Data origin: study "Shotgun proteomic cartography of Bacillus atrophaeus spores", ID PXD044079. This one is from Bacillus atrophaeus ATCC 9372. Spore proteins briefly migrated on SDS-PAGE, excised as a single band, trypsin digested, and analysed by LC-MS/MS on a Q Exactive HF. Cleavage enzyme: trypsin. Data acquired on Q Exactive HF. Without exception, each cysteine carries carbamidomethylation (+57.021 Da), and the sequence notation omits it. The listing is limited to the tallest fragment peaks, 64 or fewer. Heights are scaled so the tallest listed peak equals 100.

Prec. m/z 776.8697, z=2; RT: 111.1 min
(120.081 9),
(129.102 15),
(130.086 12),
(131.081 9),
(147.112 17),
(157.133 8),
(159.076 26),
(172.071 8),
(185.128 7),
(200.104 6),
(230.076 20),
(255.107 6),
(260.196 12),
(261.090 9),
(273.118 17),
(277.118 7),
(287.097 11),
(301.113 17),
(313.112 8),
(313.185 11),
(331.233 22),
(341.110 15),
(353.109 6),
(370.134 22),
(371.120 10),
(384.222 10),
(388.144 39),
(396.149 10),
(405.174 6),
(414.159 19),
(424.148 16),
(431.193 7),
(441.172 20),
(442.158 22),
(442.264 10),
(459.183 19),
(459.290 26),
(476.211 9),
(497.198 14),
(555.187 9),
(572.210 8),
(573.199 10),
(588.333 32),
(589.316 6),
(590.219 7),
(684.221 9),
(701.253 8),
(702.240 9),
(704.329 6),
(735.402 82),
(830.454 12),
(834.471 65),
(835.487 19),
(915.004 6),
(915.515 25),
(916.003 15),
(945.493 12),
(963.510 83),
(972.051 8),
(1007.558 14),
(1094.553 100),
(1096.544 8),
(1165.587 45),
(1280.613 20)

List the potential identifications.
* TGNDAMEVFEQALK (prob. 99%)

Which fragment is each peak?
120.081 (immonium F) | 129.102 (y1-H2O) | 130.086 (y1-NH3) | 131.081 (a2) | 147.112 (y1) | 157.133 (internal-AL-CO) | 159.076 (b2) | 172.071 (internal-GN) | 185.128 (internal-AL) | 200.104 (internal-QA) | 230.076 (internal-ND) | 255.107 (b3-H2O) | 260.196 (y2) | 261.090 (internal-ME) | 273.118 (b3) | 277.118 (internal-FE) | 287.097 (internal-GND) | 301.113 (internal-NDA) | 313.185 (internal-QAL) | 331.233 (y3) | 370.134 (b4-H2O) | 371.120 (b4-NH3) | 388.144 (b4) | 405.174 (internal-FEQ) | 431.193 (internal-AMEV) | 441.172 (b5-H2O) | 442.158 (b5-NH3) | 442.264 (y4-NH3) | 459.183 (b5) | 459.290 (y4) | 476.211 (internal-FEQA) | 572.210 (b6-H2O) | 573.199 (b6-NH3) | 588.333 (y5) | 590.219 (b6) | 701.253 (b7-H2O) | 702.240 (b7-NH3) | 735.402 (y6) | 834.471 (y7) | 945.493 (y8-H2O) | 963.510 (y8) | 1094.553 (y9) | 1165.587 (y10) | 1280.613 (y11)

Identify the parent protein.
Small ribosomal subunit protein uS7 (rpsG, A0ABN3ZGN3), residues 54 to 67.

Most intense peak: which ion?
m/z 1094.553 represents y9, namely the last 9 residues (MEVFEQALK), charge 1+.